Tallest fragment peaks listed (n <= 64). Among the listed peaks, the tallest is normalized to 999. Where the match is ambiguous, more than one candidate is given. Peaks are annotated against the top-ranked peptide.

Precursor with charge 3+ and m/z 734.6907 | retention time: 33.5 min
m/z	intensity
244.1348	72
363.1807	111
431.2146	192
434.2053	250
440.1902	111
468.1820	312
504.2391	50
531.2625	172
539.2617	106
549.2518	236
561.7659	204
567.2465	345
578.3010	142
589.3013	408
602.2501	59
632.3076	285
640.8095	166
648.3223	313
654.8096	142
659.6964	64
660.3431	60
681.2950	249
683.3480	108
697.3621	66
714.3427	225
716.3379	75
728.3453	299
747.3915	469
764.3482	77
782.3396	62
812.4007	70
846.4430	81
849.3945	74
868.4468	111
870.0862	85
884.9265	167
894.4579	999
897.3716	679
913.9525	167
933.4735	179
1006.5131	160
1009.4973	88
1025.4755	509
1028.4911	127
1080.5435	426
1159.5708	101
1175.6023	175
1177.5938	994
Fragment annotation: y3 at 363.1807, y5 at 549.2518, y6 at 648.3223, y7 at 747.3915, y8 at 894.4579, y9 at 1080.5435, y10 at 1177.5938, y10^2 at 589.3013, b4 at 468.1820, b5 at 567.2465, b6 at 681.2950, b7 at 782.3396, b8 at 897.3716, b9 at 1025.4755, b10^2 at 561.7659, b11^2 at 654.8096, b12^2 at 728.3453, b15^2 at 884.9265, b18^2 at 1028.4911, y10-H2O at 1159.5708, b8-H2O^2 at 440.1902, b9-H2O^2 at 504.2391, a5 at 539.2617
Shortlist:
* ASDH[Carbamidomethyl]VNTDKPWFVVDATDK: 0.55
* [Carbamidomethyl]-ASDHVNTDKPWFVVDATDK: 0.15
* none of these: 0.30
Too few site-determining ions to place the modification firmly.
Observed mass: 2201.050 Da

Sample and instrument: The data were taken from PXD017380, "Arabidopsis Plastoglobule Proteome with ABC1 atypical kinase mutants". organism=Arabidopsis thaliana. The sample: strain: Col-0; time: 2.5 weeks growth; medium: soil, 16 hour photoperiod. Proteolysis: trypsin. The instrument was Q Exactive.